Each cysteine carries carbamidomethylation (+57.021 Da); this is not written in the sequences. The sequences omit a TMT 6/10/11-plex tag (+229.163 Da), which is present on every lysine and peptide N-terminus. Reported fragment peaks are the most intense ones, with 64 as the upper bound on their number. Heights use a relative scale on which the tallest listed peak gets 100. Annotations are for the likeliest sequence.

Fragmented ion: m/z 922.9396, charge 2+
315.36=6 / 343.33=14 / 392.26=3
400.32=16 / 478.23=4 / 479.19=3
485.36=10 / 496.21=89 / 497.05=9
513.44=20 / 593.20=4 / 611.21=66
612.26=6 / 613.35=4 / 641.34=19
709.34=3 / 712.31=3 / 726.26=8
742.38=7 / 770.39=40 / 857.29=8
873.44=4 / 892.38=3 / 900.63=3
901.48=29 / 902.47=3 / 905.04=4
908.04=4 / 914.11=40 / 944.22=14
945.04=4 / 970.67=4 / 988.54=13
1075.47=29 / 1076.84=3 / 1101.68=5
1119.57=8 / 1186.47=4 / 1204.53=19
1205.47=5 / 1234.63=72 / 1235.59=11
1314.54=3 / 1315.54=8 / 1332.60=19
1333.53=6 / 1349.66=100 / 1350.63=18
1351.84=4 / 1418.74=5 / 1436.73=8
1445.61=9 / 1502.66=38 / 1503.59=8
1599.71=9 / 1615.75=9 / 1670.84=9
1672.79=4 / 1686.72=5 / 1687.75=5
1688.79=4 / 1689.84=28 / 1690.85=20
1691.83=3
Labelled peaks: 496.21 = y4 | 611.21 = y5 +D | 726.26 = y6 +D | 857.29 = y7 +M | 944.22 = y8 +S | 1075.47 = y9 +M | 1204.53 = y10 +E | 1445.61 = y12 +LQ | 1502.66 = y13 +G | 343.33 = b1 +L | 400.32 = b2 +G | 513.44 = b3 +L | 641.34 = b4 +Q | 770.39 = b5 +E | 901.48 = b6 +M | 988.54 = b7 +S | 1119.57 = b8 +M | 1234.63 = b9 +D | 1349.66 = b10 +D | 1436.73 = b11 +S | 1599.71 = b12 +Y | 1670.84 = b13 +A | 392.26 = y3-NH3 | 478.23 = y4-H2O | 593.20 = y5-H2O | 709.34 = y6-NH3 | 1186.47 = y10-H2O | 1314.54 = y11-H2O | 1315.54 = y11-NH3 | 970.67 = b7-H2O | 1101.68 = b8-H2O | 1418.74 = b11-H2O | 315.36 = a1 | 485.36 = a3 | 873.44 = a6 | 1332.60 = y11 or b10-NH3 | 914.11 = precursor-H2O++ | 497.05 = y4 iso1 | 612.26 = y5 iso1 | 902.47 = b6 iso1 | 945.04 = y8 iso1 | 1205.47 = y10 iso1 | 1235.59 = b9 iso1 | 1350.63 = b10 iso1 | 1503.59 = y13 iso1
Best hit: LGLQEMSMDDSYAR
How sure: 0.99
Molecular formula: C74[13C]4H126N19[15N]O27S2
Calculated monoisotopic mass: 1843.8647 Da
Precursor mass error: -0.0 ppm
Share of listed intensity explained: 87%
Bonds covered: 13 of 13
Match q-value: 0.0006
Source protein: Narbonolide/10-deoxymethynolide synthase PikA1 (PAPYR_8948, A0ABQ8U9J5)
Order taken from the database: none

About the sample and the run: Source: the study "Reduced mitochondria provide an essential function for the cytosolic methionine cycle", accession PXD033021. Species of origin: Paratrimastix pyriformis. Sample conditions: material: cells; tmt channels: differential centrifugation subcellular fractions (LOPIT). Digestion: trypsin. Fragmentation was carried out by CID, with Orbitrap Fusion as the instrument. Fragments were measured at unit resolution, so match them within 0.5 m/z.